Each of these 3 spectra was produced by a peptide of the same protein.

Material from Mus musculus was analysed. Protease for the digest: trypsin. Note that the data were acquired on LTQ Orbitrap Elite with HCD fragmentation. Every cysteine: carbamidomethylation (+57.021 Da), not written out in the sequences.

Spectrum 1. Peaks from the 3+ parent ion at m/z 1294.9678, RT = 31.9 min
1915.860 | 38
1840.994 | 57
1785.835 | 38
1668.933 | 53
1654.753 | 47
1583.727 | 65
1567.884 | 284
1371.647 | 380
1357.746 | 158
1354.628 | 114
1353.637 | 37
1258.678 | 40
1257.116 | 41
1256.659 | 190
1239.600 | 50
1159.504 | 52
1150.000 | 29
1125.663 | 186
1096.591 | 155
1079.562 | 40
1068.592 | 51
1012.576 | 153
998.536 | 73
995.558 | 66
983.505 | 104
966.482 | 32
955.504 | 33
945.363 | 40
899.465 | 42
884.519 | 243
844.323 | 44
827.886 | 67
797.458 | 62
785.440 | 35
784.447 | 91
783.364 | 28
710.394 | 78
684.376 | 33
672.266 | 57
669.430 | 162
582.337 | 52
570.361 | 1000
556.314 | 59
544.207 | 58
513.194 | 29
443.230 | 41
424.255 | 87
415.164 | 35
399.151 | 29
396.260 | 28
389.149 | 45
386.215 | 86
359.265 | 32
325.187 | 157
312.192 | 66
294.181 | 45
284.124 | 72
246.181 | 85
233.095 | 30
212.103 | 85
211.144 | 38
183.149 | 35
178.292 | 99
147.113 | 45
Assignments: y1 = 147.113, y2 = 246.181, y3 = 359.265, y5 = 570.361, y6 = 669.430, y8 = 884.519, y9 = 1012.576, y10 = 1125.663, y12 = 1357.746, y14 = 1567.884, y14++ = 784.447, y15 = 1668.933, y17 = 1840.994, b3 = 386.215, b5 = 582.337, b6 = 710.394, b8 = 983.505, b9 = 1096.591, b11 = 1371.647, b13 = 1583.727, b14 = 1654.753, b14++ = 827.886, y9-NH3 = 995.558, b2-H2O = 212.103, b8-NH3 = 966.482, b9-NH3 = 1079.562, b10-NH3 = 1239.600, b11-H2O = 1353.637, b11-NH3 = 1354.628, b13-H2O++ = 783.364, b20-NH3++ = 1150.000, a8 = 955.504, a9 = 1068.592, internal PL-CO = 183.149, internal PL = 211.144, internal TM = 233.095, internal PDA = 284.124, internal TPL-H2O = 294.181, internal TPL = 312.192, internal PVQ = 325.187, internal LCD = 389.149, internal DPDA = 399.151, internal PDAM = 415.164, internal VPNI = 424.255, internal PLTM = 443.230, internal PDAME = 544.207, internal PLTML = 556.314, internal PDAMEQ = 672.266, internal PLTMLQ = 684.376
Peptide candidates:
* QTRPVQSWLCDPDAMEQGDTPLTMLQSQVPNIVK	very strong

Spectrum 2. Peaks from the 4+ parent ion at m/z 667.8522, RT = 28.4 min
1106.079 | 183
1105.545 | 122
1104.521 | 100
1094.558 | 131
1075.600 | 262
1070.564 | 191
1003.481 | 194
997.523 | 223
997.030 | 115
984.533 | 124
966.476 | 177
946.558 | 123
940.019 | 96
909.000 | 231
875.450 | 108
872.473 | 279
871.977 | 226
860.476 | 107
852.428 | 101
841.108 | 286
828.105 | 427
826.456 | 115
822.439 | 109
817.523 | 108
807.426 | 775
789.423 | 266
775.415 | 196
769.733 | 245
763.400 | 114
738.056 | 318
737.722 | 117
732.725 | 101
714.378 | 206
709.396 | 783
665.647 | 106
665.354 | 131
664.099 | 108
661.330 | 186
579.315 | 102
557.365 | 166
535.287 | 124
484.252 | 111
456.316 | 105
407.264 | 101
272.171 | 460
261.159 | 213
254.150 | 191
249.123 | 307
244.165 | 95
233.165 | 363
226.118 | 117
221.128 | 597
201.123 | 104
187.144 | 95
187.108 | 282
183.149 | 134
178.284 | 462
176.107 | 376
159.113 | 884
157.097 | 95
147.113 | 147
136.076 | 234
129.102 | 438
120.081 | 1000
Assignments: y1 = 147.113, y3 = 407.264, y5 = 579.315, y7 = 852.428, y8 = 966.476, y9 = 1094.558, y12++ = 709.396, y15++ = 871.977, y17++ = 984.533, y20+++ = 769.733, y21+++ = 807.426, y22+++ = 841.108, b2 = 249.123, y1-H2O = 129.102, a2 = 221.128, imm(F) = 120.081, y15++ isotope = 872.473
Peptide candidates:
* FTISDHPQPIDPLLKNCIGDFLK	very strong

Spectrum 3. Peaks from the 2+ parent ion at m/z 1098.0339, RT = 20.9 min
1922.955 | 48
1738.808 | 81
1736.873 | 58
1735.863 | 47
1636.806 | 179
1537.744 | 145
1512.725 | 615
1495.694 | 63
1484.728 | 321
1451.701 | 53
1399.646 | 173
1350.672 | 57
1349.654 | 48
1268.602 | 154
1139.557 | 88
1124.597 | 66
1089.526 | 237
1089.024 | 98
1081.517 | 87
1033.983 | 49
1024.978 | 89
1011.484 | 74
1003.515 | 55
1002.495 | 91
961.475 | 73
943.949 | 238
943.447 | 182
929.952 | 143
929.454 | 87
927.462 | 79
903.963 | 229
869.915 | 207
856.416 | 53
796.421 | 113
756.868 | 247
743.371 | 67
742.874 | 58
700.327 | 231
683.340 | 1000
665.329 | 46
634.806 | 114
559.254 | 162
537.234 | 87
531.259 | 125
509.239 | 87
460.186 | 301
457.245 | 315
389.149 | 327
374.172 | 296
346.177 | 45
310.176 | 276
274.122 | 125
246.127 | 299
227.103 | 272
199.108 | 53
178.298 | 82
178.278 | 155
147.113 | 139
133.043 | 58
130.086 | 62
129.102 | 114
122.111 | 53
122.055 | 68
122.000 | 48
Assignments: y1 = 147.113, y2 = 310.176, y3 = 457.245, y5 = 683.340, y6 = 796.421, y7 = 927.462, y10 = 1349.654, y12 = 1537.744, y13 = 1636.806, y14 = 1735.863, y15++ = 903.963, y16++ = 961.475, b2 = 274.122, b3 = 389.149, b4 = 460.186, b5 = 559.254, b9 = 1002.495, b10 = 1139.557, b11 = 1268.602, b11++ = 634.806, b12 = 1399.646, b12++ = 700.327, b13 = 1512.725, b13++ = 756.868, b15 = 1738.808, b15++ = 869.915, b16++ = 943.447, b17++ = 1024.978, y1-H2O = 129.102, y1-NH3 = 130.086, y5-H2O = 665.329, b13-NH3 = 1495.694, a1 = 133.043, a2 = 246.127, a5 = 531.259, a13 = 1484.728, parent-H2O++ = 1089.024, parent-NH3++ = 1089.526, internal PE-CO = 199.108, internal PE = 227.103, internal EML = 374.172, internal PEFY = 537.234, b16++ isotope = 943.949, y14 isotope = 1736.873
Peptide candidates:
* CLDAVVSTRHEMLPEFYK	very strong

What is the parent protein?
Cullin-associated NEDD8-dissociated protein 1 (Cand1, Q6ZQ38).

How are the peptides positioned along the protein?
CLDAVVSTRHEMLPEFYK (356-373), QTRPVQSWLCDPDAMEQGDTPLTMLQSQVPNIVK (404-437), FTISDHPQPIDPLLKNCIGDFLK (991-1013).

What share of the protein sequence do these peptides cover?
75 of 1230 residues, which is 6%.